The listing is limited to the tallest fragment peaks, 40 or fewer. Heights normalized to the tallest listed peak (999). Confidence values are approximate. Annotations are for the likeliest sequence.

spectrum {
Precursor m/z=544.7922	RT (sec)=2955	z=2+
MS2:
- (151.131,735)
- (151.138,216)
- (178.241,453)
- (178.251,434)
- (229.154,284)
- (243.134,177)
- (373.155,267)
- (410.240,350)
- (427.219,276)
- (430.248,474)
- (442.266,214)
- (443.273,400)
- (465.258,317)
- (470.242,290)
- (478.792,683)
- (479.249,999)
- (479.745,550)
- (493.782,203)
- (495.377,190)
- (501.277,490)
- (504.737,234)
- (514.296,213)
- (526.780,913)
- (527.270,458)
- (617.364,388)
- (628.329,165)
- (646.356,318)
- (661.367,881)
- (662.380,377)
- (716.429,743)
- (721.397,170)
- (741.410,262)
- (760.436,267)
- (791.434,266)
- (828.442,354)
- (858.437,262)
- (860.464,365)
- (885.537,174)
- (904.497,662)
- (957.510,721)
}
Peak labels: 617.364 [y5] | 716.429 [y6 +V] | 904.497 [y8 +GM] | 501.277 [y9++ +P] | 373.155 [b4] | 628.329 [b6 +VR] | 741.410 [b7 +L] | 828.442 [b8 +S] | 479.249 [b9++ +E] | 243.134 [y2-H2O] | 470.242 [b9-H2O++]
Peptide candidates: {"SPGMVRLSEL": "firm"}
Modified residues: none
Elemental formula: C46H81N13O15S
Monoisotopic mass: 1087.5696 Da
Mass error: +0.2 ppm
Share of listed intensity explained: 30%
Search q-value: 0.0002
Protein: DnaJ homolog subfamily C member 1 (DNAJC1, Q96KC8)
Neutral mass: 1087.570 Da

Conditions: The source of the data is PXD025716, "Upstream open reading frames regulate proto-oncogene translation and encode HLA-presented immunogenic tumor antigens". The specimen is from Homo sapiens. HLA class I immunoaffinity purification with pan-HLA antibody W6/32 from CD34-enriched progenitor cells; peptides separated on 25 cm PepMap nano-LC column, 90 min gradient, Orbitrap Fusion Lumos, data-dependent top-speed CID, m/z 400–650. Recorded for this sample: material: CD34-enriched hematopoietic progenitor cells from mobilized blood; clinical group: benign (no hematological malignancy); extract: HLA class I peptides (W6/32 immunoaffinity); method: nano-LC-MS/MS, Orbitrap Fusion Lumos, CID, positive. These peptides were analyzed without prior protease digestion. The peptide ions were fragmented by CID.